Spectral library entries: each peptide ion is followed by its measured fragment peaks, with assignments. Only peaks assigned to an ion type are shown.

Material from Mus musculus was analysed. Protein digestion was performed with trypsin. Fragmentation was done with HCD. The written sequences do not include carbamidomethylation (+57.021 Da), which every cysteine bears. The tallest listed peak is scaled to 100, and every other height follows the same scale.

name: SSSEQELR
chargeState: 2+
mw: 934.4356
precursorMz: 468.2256
peak_list:
  147.076: 42.2  # a(2)
  288.205: 34.2  # y(2)
  545.307: 72.2  # y(4)
  674.342: 41.5  # y(5)
  761.376: 100.0  # y(6)
Confidence in the match: high, 99%

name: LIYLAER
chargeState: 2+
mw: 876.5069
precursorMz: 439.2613
peak_list:
  136.076: 22.6  # Imm-Y
  158.093: 7.2  # y(1)-NH3
  175.118: 23.8  # y(1)
  199.180: 47.0  # a(2)
  358.173: 9.1  # y(3)-NH3
  375.201: 11.4  # y(3)
  488.282: 25.6  # y(4)
  634.326: 6.5  # y(5)-NH3
  651.347: 100.0  # y(5)
  764.418: 18.6  # y(6)
Confidence in the match: high, 98%

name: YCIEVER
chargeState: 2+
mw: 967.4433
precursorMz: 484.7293
peak_list:
  136.076: 100.0  # Imm-Y
  175.119: 18.7  # y(1)
  324.102: 9.5  # b(2)
  403.230: 15.4  # y(3)
  532.273: 25.2  # y(4)
  645.358: 65.4  # y(5)
  805.391: 29.8  # y(6)
Confidence in the match: high, 99%

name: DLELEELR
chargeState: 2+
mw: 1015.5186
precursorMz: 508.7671
peak_list:
  175.119: 10.0  # y(1)
  201.124: 100.0  # a(2)
  215.139: 4.7  # internal LE-CO
  229.119: 26.2  # b(2)
  243.134: 5.7  # internal LE
  271.175: 4.5  # y(2)-NH3
  288.203: 25.6  # y(2)
  358.163: 5.1  # b(3)
  417.245: 13.3  # y(3)
  528.280: 6.0  # y(4)-H2O
  546.289: 39.6  # y(4)
  659.372: 65.1  # y(5)
  770.399: 18.2  # y(6)-H2O
  788.415: 78.2  # y(6)
Confidence in the match: high, 99%

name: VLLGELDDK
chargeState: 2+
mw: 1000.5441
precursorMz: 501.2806
peak_list:
  129.102: 16.7  # y(1)-H2O
  130.086: 12.5  # y(1)-NH3
  147.112: 24.8  # y(1)
  185.165: 89.9  # a(2)
  213.161: 36.7  # b(2)
  229.118: 9.4  # internal LD
  262.138: 22.7  # y(2)
  300.157: 17.1  # internal LGE
  377.168: 24.0  # y(3)
  415.181: 8.2  # internal GELD
  490.254: 23.6  # y(4)
  619.305: 16.8  # y(5)
  676.319: 68.4  # y(6)
  789.402: 100.0  # y(7)
  902.480: 22.8  # y(8)
Confidence in the match: high, 99%